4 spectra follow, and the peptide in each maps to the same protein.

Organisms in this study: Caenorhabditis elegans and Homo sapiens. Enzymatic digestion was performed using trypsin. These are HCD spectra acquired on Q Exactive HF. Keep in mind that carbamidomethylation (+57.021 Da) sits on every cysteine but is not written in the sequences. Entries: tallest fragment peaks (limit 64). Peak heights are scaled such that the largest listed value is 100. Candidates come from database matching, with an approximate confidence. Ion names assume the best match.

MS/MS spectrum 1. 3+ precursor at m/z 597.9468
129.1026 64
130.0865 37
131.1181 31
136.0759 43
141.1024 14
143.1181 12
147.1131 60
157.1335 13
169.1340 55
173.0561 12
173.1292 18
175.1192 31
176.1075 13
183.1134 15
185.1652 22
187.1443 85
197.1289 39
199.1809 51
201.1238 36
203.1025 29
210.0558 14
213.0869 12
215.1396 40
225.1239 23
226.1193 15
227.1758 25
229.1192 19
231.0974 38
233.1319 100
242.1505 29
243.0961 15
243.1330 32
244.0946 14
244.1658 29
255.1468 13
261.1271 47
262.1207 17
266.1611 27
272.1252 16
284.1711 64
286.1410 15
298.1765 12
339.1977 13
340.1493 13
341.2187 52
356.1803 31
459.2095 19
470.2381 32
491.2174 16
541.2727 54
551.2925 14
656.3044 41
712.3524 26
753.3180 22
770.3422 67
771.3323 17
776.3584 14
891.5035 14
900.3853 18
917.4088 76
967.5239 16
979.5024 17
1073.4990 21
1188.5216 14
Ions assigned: [(233.1319, "a2"), (917.4088, "y8"), (770.3422, "y7"), (129.1026, "y1-18"), (284.1711, "y2"), (147.1131, "y1"), (541.2727, "y5"), (261.1271, "b2"), (656.3044, "y6"), (197.1289, "b2-64"), (130.0865, "y1-17"), (470.2381, "y4"), (266.1611, "y2-18"), (712.3524, "b7-64"), (753.3180, "y7-17"), (1073.4990, "y10"), (459.2095, "y8^2"), (900.3853, "y8-17"), (491.2174, "b4"), (272.1252, "DGV internal"), (286.1410, "LDG internal"), (1188.5216, "y11"), (776.3584, "b7"), (244.0946, "DAG internal"), (298.1765, "b3-64")]
Top hit: M(ox)LTELDGVFNDAGEHK
Match confidence: 0.99

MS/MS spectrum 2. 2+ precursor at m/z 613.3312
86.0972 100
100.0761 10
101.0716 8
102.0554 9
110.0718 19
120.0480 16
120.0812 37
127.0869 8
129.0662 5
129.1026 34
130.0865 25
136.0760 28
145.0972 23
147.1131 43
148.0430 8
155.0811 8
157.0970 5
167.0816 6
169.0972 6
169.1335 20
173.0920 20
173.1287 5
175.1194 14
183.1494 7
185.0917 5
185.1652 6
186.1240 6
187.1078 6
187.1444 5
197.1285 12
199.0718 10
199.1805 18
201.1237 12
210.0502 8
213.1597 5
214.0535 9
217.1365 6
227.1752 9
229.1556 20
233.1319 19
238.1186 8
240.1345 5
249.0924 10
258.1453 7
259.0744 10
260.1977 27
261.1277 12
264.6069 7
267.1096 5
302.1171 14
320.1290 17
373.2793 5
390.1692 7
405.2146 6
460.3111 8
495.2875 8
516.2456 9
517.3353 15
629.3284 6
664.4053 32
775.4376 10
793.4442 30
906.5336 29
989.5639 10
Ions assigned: [(86.0972, "Imm-L/I"), (147.1131, "y1"), (120.0812, "Imm-F"), (129.1026, "y1-18"), (664.4053, "y6"), (793.4442, "y7"), (906.5336, "y8"), (260.1977, "y2"), (130.0865, "y1-17"), (145.0972, "a2"), (173.0920, "b2"), (233.1319, "M(ox)L-28 internal"), (199.1805, "IL-28 internal"), (320.1290, "b3"), (517.3353, "y5"), (302.1171, "b3-18"), (261.1277, "M(ox)L internal"), (201.1237, "SI internal"), (989.5639, "y9-64"), (249.0924, "TM(ox) internal"), (775.4376, "y7-18"), (102.0554, "Imm-E"), (227.1752, "IL internal"), (460.3111, "y4"), (155.0811, "b2-18"), (258.1453, "GSI internal"), (390.1692, "M(ox)LE internal"), (405.2146, "FGSI internal"), (373.2793, "y3"), (173.1287, "SI-28 internal"), (240.1345, "GSI-18 internal")]
Top hit: ATM(ox)LEFGSILK
Match confidence: 0.99

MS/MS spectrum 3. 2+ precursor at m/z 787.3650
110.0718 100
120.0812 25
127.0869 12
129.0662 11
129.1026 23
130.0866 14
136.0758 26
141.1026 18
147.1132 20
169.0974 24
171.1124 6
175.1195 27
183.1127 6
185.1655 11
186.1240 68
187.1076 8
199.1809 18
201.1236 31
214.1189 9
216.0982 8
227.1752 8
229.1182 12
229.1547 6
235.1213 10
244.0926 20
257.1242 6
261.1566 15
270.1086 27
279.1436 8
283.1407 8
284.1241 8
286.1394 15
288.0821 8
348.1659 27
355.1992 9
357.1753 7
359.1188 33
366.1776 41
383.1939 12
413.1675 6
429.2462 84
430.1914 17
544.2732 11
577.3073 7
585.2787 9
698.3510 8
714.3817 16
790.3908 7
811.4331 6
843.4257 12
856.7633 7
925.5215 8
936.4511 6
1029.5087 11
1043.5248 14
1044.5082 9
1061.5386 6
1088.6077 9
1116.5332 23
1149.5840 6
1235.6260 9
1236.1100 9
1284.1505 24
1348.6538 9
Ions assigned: [(429.2462, "y4"), (359.1188, "b4"), (129.1026, "y1-18"), (1116.5332, "y10"), (147.1132, "y1"), (244.0926, "b3"), (714.3817, "y7"), (286.1394, "GLD internal"), (261.1566, "y2"), (130.0866, "y1-17"), (843.4257, "y8"), (383.1939, "GLDP internal"), (544.2732, "y5"), (1029.5087, "y9"), (129.0662, "b2"), (283.1407, "PAN internal"), (284.1241, "DPA internal"), (288.0821, "GDD internal"), (216.0982, "a3")]
Top hit: AGDDVSWEGLDPANK
Match confidence: 0.99

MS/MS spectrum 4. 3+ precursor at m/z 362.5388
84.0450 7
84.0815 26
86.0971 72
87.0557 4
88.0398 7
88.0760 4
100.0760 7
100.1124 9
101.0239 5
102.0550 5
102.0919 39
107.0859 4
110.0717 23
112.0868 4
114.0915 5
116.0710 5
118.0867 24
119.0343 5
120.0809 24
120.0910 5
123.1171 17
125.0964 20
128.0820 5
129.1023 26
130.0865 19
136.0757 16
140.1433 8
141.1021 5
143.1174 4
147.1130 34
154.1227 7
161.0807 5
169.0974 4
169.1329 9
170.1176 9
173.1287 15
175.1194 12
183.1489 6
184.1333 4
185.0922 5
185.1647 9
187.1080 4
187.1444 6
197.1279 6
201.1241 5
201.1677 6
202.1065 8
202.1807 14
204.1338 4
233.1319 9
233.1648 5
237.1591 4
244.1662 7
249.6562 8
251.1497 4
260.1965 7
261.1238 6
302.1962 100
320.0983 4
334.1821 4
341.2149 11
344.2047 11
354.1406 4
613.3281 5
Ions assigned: [(86.0971, "Imm-L/I"), (147.1130, "y1"), (84.0815, "Imm-K-17"), (129.1023, "y1-18"), (110.0717, "Imm-H"), (130.0865, "y1-17"), (233.1319, "a2"), (249.6562, "y4^2"), (260.1965, "y2"), (88.0398, "Imm-D"), (197.1279, "b2-64"), (261.1238, "b2"), (613.3281, "y5"), (354.1406, "DTH internal")]
Top hit: M(ox)LLVDTHLK
Match confidence: 0.95

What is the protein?
glutamate synthase (NADH) (CELE_W07E11.1, K8F7V7, Caenorhabditis elegans).